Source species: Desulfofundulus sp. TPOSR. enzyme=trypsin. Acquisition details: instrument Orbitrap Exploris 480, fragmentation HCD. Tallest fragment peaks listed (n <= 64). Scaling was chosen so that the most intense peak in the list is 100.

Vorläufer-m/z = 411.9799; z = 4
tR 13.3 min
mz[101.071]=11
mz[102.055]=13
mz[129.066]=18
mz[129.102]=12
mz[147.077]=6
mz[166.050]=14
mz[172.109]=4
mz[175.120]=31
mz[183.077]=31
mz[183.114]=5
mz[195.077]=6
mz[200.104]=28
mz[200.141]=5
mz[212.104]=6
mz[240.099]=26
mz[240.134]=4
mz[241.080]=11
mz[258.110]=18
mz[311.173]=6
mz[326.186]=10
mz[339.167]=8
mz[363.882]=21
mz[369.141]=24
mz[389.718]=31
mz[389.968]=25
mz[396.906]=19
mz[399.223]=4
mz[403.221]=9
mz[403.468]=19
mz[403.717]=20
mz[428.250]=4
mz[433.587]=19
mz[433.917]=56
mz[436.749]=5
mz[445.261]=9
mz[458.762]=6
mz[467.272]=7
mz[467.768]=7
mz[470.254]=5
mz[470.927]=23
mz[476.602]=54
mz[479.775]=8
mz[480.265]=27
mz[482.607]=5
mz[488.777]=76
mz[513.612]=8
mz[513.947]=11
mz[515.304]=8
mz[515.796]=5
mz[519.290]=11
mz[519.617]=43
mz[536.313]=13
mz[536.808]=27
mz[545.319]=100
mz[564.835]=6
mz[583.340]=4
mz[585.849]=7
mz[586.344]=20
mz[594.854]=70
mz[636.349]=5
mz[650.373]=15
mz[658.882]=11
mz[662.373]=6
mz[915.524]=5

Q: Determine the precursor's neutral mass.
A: Take the m/z, subtract 1.00728, multiply what remains by 4, and you get 1643.890 Da.

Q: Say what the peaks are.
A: 175.12 -> y1 +R, 662.37 -> y5, 445.26 -> y7++ +AR, 488.78 -> y8++ +S, 326.19 -> y8+++, 545.32 -> y9++ +L, 363.88 -> y9+++, 594.85 -> y10++ +V, 396.91 -> y10+++, 658.88 -> y11++ +Q, 482.61 -> y12+++ +E, 200.10 -> b2 +AQ, 436.75 -> y7-NH3++, 479.78 -> y8-H2O++, 480.27 -> y8-NH3++, 536.31 -> y9-H2O++, 536.81 -> y9-NH3++, 585.85 -> y10-H2O++, 586.34 -> y10-NH3++, 650.37 -> y11-NH3++, 183.08 -> b2-NH3, 172.11 -> a2, 240.10 -> int(QE-H2O), 258.11 -> int(QE), 428.25 -> int(QVLS), 101.07 -> imm Q, 102.06 -> imm E

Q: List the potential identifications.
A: AQEQVLSARPYARR
Confidence: 99%